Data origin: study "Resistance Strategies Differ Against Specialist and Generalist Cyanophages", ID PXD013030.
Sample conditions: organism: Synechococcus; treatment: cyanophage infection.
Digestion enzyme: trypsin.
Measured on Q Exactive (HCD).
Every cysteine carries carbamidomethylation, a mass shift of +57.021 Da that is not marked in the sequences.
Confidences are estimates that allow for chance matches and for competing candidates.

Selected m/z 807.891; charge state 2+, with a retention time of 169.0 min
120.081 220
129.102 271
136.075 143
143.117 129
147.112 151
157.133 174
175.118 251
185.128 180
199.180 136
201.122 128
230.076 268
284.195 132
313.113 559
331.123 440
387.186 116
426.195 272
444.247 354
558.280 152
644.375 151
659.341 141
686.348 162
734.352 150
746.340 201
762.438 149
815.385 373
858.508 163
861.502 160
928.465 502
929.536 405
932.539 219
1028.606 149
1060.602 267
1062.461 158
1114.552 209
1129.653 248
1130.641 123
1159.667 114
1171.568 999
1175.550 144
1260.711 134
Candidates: {"DNTIGWLEQNPEAK": "99%"}
Modifications: none | Formula: C70H107N19O25 | Monoisotopic mass: 1613.7686 Da | Matched intensity: 52% | Order not fixed by the main ion series: D1-N2, P11-A13
Assigned peaks: y1 147.112; y4 444.247; y5 558.280; y6 686.348; y7 815.385; y8 928.465; y9 1114.552; y10 1171.568; b2 230.076; b3 331.123; y1-H2O 129.102; y2-NH3 201.122; b3-H2O 313.113; b4-H2O 426.195
Likely also present: LLGATVQAVTAGTATLK (2+), giving b3 284.195; y9 861.502; y10 932.539; y11 1060.602; y12 1159.667; y13 1260.711